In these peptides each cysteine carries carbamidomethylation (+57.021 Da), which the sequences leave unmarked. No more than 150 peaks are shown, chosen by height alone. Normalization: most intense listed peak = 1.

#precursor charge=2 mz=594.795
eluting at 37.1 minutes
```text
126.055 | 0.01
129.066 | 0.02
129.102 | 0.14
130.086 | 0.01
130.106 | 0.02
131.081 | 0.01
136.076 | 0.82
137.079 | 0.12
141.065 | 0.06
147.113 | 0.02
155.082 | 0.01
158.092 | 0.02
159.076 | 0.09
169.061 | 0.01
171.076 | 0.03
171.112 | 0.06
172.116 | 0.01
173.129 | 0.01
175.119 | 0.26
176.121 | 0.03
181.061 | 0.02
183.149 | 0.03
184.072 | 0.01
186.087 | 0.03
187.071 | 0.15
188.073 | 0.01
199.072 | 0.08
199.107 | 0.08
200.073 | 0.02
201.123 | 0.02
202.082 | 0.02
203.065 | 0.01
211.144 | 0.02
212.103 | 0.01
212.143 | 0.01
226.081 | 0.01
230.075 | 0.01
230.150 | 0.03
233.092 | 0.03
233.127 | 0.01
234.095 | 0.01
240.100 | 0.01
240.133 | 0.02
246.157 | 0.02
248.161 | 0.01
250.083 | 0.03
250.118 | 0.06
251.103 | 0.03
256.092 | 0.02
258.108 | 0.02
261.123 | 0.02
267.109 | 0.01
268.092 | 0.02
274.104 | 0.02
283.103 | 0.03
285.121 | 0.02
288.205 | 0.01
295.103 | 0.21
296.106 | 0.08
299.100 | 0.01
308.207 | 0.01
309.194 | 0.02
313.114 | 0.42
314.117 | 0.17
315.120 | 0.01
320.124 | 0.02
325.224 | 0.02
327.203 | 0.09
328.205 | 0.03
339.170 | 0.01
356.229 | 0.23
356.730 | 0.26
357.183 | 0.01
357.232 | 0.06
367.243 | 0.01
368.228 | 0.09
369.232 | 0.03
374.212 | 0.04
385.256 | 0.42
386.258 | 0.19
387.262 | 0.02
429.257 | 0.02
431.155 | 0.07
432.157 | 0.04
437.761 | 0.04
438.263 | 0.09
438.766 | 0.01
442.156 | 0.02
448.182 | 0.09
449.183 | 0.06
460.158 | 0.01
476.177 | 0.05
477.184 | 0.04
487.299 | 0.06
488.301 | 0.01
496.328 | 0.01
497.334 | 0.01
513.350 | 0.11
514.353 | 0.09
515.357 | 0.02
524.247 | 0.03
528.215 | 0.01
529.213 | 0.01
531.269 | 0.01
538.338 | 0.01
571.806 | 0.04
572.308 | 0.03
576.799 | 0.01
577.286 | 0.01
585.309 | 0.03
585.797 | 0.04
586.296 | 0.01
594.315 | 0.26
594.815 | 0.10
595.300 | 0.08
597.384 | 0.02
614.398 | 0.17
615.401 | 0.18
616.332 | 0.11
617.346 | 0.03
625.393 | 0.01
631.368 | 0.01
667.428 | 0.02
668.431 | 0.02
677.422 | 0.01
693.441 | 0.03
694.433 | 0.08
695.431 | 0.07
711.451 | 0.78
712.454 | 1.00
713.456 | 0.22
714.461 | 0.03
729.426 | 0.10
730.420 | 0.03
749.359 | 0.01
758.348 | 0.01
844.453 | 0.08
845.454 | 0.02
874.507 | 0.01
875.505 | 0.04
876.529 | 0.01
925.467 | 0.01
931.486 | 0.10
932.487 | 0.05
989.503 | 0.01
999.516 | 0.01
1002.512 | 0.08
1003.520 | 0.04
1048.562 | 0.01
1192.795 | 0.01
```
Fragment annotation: 158.09 y(1)-NH3+; 159.08 a(2)+; 169.06 b(2)-H2O+; 175.12 y(1)+; 176.12 y(1)+ M+1; 187.07 b(2)+; 188.07 b(2)+ M+1; 240.10 b(3)-H2O+; 246.16 y(2)+; 258.11 b(3)+; 357.18 y(3)-NH3+; 374.21 y(3)+; 442.16 b(5)-H2O+; 487.30 y(4)+; 488.30 y(4)+ M+1; 585.80 precursor-H2O++; 586.30 precursor-H2O++ M+1; 729.43 y(6)+; 844.45 y(7)+; 845.45 y(7)+ M+1; 931.49 y(8)+; 932.49 y(8)+ M+1; 1002.51 y(9)+; 1003.52 y(9)+ M+1
Candidates: {"GQ(deam)ASDIEIQAR": "99%"}
PTMs: deamidation on Q2; Formula: C48H81N15O20; Calculated mass: 1187.5782 Da; Intensity explained: 13%; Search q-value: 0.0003; Source protein: ATP-dependent Clp protease proteolytic subunit (clpP, Q1LM62); Location: 153-163; Species: Cupriavidus metallidurans; Stretches of unproven order: G1-Q2, I6-E7

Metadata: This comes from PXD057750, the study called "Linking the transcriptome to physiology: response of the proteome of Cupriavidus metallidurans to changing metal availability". Sample organism: Cupriavidus metallidurans CH34. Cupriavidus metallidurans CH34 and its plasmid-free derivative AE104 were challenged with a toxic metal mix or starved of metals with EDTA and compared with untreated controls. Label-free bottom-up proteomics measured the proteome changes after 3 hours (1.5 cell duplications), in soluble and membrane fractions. Digested with trypsin. Instrument = Orbitrap Exploris 480; fragmentation = HCD.